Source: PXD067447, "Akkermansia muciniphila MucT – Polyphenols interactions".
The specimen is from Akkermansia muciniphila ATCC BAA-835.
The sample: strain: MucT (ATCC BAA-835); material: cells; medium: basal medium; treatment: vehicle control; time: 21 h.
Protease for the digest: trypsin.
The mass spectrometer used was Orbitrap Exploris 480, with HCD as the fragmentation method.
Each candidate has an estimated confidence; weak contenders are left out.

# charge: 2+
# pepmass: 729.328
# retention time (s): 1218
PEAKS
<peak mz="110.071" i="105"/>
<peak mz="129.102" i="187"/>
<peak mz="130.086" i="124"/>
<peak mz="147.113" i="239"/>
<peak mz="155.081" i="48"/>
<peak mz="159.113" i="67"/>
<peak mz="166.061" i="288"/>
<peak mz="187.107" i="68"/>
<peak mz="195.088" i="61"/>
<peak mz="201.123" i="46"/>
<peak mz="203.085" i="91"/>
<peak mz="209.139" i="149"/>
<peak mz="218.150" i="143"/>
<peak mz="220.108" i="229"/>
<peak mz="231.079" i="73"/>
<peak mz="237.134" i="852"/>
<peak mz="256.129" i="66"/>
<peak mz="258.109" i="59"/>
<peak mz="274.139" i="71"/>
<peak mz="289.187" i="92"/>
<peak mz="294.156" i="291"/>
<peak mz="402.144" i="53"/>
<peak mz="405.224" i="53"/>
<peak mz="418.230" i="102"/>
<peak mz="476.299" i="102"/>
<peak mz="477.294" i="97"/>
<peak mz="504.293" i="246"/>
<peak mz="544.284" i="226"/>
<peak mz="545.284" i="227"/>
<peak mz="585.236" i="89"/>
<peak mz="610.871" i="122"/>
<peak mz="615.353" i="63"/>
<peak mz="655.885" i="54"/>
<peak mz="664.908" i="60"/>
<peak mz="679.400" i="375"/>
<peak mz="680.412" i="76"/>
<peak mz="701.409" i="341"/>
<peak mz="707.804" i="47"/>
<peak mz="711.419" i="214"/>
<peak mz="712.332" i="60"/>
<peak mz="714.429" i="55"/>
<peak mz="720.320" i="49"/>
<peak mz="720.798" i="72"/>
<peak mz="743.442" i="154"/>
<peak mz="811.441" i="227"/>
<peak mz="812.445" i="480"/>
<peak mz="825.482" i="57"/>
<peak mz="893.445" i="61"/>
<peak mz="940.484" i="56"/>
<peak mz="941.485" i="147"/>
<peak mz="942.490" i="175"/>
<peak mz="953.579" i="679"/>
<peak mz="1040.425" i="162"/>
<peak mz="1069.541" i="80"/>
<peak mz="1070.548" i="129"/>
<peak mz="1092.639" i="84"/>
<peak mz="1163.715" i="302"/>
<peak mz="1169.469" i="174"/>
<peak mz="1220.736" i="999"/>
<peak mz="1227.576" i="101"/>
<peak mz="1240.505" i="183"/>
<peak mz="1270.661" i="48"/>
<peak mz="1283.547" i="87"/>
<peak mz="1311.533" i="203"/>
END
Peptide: [+26.0157]-CTGNYGRFDEAAK (confidence 85%); alternatively another sequence or form (confidence 15%)
PTMs: an acetaldehyde adduct on the N-terminus | Calculated monoisotopic mass: 1456.6405 Da | Backbone bonds with an ion: 7 of 12 | Organism: Akkermansia muciniphila | Neutral mass: 1456.641 Da
Assignments: 129.102 (y1-H2O) | 130.086 (y1-NH3) | 147.113 (y1) | 201.123 (y2-NH3) | 203.085 (a2) | 218.150 (y2) | 231.079 (b2) | 289.187 (y3) | 402.144 (b4) | 418.230 (y4) | 585.236 (b10 2+) | 720.320 (p-H2O 2+) | 893.445 (y8) | 1040.425 (b9) | 1169.469 (b10) | 1227.576 (y11) | 1240.505 (b11) | 1283.547 (a12) | 1311.533 (b12)